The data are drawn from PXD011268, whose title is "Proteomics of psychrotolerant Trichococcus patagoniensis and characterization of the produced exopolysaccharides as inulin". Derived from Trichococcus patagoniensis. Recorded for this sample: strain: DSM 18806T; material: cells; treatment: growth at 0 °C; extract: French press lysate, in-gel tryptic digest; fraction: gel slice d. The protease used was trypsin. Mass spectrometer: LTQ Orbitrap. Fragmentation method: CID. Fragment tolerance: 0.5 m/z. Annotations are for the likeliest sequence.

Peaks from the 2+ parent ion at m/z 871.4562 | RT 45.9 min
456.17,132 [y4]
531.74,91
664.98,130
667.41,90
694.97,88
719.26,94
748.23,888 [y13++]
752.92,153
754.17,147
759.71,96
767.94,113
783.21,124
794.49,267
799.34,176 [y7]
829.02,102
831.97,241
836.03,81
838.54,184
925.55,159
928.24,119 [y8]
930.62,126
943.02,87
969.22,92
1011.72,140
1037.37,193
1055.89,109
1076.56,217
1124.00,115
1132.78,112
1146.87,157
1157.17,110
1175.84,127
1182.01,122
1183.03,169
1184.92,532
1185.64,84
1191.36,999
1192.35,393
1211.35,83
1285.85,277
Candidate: DMPLEDIEIETPLVK
Certainty: 90%
Theoretical neutral mass: 1740.8856 Da | Precursor error: +7.1 ppm | Bonds covered: 4 of 14 | Source protein: Uracil phosphoribosyltransferase (upp, A0A2T5IN55) | Stretches of unproven order: D1-M2, P3-I7, I9-T11, P12-K15